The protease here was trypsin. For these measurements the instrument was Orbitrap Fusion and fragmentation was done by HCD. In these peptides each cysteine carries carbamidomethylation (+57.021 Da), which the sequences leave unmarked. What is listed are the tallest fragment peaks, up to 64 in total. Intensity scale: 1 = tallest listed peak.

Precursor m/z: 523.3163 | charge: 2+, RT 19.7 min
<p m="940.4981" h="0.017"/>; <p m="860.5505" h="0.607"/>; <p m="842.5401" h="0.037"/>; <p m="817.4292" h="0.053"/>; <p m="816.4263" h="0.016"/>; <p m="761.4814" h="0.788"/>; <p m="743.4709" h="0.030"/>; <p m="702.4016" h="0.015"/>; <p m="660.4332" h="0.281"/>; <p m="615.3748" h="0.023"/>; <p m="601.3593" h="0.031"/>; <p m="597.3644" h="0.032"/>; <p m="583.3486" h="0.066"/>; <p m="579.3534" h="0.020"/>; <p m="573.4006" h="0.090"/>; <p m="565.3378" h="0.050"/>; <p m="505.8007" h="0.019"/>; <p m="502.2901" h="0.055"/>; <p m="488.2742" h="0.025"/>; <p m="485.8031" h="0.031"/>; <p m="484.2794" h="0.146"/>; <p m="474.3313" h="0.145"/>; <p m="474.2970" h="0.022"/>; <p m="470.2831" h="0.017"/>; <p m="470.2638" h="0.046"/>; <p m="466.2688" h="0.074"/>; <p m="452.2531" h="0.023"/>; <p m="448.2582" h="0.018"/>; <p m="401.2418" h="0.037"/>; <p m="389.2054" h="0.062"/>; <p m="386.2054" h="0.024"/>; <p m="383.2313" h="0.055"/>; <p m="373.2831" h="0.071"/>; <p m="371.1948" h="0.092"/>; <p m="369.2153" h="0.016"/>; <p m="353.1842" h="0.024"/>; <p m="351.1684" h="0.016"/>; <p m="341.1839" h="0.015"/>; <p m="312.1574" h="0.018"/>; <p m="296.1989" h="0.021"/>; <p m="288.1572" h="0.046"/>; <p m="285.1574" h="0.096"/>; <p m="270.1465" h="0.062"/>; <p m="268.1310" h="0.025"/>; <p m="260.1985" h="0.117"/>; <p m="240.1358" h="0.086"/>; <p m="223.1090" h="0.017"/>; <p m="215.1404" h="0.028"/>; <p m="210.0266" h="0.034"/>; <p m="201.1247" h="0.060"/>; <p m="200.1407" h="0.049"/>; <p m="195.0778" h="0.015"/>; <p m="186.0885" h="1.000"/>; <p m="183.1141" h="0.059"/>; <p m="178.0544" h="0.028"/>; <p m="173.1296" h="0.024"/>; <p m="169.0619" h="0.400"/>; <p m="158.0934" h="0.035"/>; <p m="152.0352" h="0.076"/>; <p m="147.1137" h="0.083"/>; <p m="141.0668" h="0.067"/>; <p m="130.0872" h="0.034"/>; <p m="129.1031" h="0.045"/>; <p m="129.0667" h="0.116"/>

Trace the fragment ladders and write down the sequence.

Precursor record: m/z 523.3163 | charge 2+ | neutral mass 1044.618 Da.

The y ions, taken from the C-terminus, build up from water plus a proton (19.018):
y1 147.1137: +128.0959 = K
y2 260.1985: +113.0848 = L/I
y3 373.2831: +113.0846 = L/I
y4 474.3313: +101.0482 = T
y5 573.4006: +99.0693 = V
y6 660.4332: +87.0326 = S
y7 761.4814: +101.0482 = T
y8 860.5505: +99.0691 = V
From the end of the y ladder to the whole peptide (MH+): 185.07 = a gap, perhaps A + N, or G + Q

Here is the b series, read from the N-terminus and starting from a proton (1.007):
b2 186.0885: +185.0812 = a gap, perhaps A + N, or G + Q
b3 285.1574: +99.0689 = V
b4 386.2054: +101.0480 = T

That gives [185.0812]VTSVTLLK; these steps do not settle the rest. Mass does not tell L from I, so L stands for either.

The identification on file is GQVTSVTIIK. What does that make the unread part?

185.0812 = GQ (calculated 185.080)
Its calculated mass is 1044.618 Da, and the precursor gives 1044.618.

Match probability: 99%
Interpreted peaks: 129.1031 [y1-H2O] | 130.0872 [y1-NH3] | 147.1137 [y1] | 158.0934 [a2] | 169.0619 [b2-NH3] | 173.1296 [internal-VT-CO] | 183.1141 [internal-VT-H2O] | 186.0885 [b2] | 201.1247 [internal-VT] | 215.1404 [internal-TI] | 260.1985 [y2] | 268.1310 [b3-NH3] | 270.1465 [internal-VTS-H2O] | 285.1574 [b3] | 288.1572 [internal-VTS] | 373.2831 [y3] | 386.2054 [b4] | 389.2054 [internal-TSVT] | 401.2418 [internal-SVTI] | 474.3313 [y4] | 485.8031 [y9-H2O^2+] | 573.4006 [y5] | 660.4332 [y6] | 743.4709 [y7-H2O] | 761.4814 [y7] | 842.5401 [y8-H2O] | 860.5505 [y8]